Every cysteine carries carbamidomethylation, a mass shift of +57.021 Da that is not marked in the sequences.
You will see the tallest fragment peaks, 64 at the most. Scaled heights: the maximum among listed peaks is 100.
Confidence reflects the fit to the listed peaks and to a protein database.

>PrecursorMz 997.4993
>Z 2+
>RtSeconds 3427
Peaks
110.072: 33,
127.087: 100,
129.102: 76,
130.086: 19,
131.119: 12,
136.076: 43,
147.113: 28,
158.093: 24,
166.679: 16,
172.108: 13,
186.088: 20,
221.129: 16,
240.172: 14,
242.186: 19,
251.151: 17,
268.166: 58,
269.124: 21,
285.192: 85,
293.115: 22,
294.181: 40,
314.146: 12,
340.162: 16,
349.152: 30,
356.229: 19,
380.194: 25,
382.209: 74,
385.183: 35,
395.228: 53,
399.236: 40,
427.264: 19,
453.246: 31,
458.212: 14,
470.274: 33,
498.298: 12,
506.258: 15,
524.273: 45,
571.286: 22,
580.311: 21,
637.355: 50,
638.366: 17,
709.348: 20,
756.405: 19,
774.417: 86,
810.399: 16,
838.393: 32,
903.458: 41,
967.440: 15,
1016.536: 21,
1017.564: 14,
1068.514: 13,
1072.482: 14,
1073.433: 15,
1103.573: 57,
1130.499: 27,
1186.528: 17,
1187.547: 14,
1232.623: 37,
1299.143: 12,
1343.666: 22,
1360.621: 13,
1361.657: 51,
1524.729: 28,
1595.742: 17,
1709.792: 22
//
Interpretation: [+43.0058]-LKNAYEESLEHLETFK (99%)
Modified residues: carbamylation on the N-terminus | Molecular formula: C89H136N22O30 | Precursor mass error: +2.4 ppm | Bond coverage: 14 of 15 | Order not shown by the fragments: L1-K2
Identified fragments: imm. H = 110.072, a1 = 129.102, y1-NH3 = 130.086, imm. Y = 136.076, y1 = 147.113, int. NA-CO = 158.093, int. NA = 186.088, int. HL = 251.151, b2-NH3 = 268.166, b2 = 285.192, int. YE = 293.115, y2 = 294.181, int. NAY = 349.152, int. LEH = 380.194, b3-NH3 = 382.209, y3 = 395.228, b3 = 399.236, b4-NH3 = 453.246, b4 = 470.274, y4-H2O = 506.258, y4 = 524.273, y5 = 637.355, y6-H2O = 756.405, y6 = 774.417, y7 = 903.458, y8 = 1016.536, y9 = 1103.573, y10 = 1232.623, y11-H2O = 1343.666, y11 = 1361.657, y12 = 1524.729, y13 = 1595.742, y14 = 1709.792

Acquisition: The sample is from Homo sapiens. For digestion, trypsin was used. Fragmented using HCD.